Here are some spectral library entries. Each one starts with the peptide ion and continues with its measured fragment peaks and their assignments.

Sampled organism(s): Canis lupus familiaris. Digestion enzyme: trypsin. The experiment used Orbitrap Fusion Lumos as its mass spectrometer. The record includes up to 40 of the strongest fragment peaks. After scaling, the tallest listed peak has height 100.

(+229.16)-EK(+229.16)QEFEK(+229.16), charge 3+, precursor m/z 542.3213
110.071   9%
156.123   8%
173.150   8%
175.119   12%
230.170   92% tag ion
248.180   16%
331.219   10% a1
359.212   10% b1
376.276   29% y1
405.237   16%
406.212   8%
408.770   10%
422.201   14%
487.292   18% b4^2
505.320   20% y2
561.324   8%
625.346   9% b6^2
633.879   12% y6^2
634.346   11%
652.389   15% y3
733.918   38%
781.435   10% y4
854.434   8%
909.485   11% y5
912.463   9%
928.482   8%
945.580   21%
1034.416   8%
1094.577   10%
1095.560   13%
1256.223   8%
1298.695   9%
1310.705   21%
1314.721   28%
1316.719   47%
1395.792   19%
1449.806   8%
1452.812   24%
1467.828   100%
1607.908   8%
Posterior probability: 99%

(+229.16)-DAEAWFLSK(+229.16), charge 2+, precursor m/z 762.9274
107.563   8%
112.948   7%
120.483   9%
144.802   8%
147.964   100%
147.985   77%
162.282   8%
173.149   13%
222.954   9%
230.170   94% tag ion
248.180   17%
273.212   11%
345.197   39% b1
375.400   11%
376.276   34% y1
388.239   16% a2
416.233   20% b2
462.164   10%
463.307   38% y2
517.282   13% a3
537.911   12%
545.277   44% b3
576.391   16% y3
588.315   12% a4
590.431   12%
616.314   42% b4
699.382   13%
717.392   18%
723.458   24% y4
745.390   40%
773.379   13%
802.395   20% b5
822.728   12%
910.539   13%
950.464   30%
980.584   12% y6
1181.645   15%
1367.735   16%
1370.725   33%
1379.698   12%
Posterior probability: 99%